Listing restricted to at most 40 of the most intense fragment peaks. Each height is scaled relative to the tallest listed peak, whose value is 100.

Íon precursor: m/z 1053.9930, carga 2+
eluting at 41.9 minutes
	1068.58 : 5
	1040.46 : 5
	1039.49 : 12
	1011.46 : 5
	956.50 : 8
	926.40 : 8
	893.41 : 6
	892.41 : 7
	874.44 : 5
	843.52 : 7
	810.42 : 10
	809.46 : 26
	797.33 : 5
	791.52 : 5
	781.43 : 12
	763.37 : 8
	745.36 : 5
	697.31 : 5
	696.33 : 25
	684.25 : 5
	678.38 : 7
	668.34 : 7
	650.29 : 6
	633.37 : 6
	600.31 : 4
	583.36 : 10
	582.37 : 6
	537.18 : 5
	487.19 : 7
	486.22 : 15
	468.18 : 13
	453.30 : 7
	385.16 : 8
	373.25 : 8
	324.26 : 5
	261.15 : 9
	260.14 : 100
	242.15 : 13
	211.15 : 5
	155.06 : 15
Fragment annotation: 260.14 = y(3) | 373.25 = y(4) | 486.22 = y(5) | 583.36 = y(6) | 1068.58 = y(11) | 600.31 = b(5) | 763.37 = b(6) | 892.41 = b(7) | 1039.49 = b(8) | 242.15 = y(3)-H2O | 781.43 = y(8)-H2O | 453.30 = b(4)-H2O | 582.37 = b(5)-H2O | 745.36 = b(6)-H2O | 874.44 = b(7)-H2O | 1011.46 = a(8) | 487.19 = y(5) isotope | 1040.46 = b(8) isotope
Assignment: ELLDEYEFPGDDTPIIPGS
Confidence: 0.99
Formula: C95H139N19O35
Precursor error: +1.6 ppm
Neutral mass: 2105.971 Da
Order not fixed by the main ion series: E1-E5, P9-T13, P17-S19

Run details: Experimental condition: organism: enrichment culture (Acetobacterium wieringae and Comamonas sp.); material: cells; medium: H2/bicarbonate minimal medium; treatment: no isoprene; time: 10 days. Cleaved with trypsin. Run on Orbitrap Fusion Lumos, fragmented with HCD. Fragment m/z values are accurate only to about 0.5.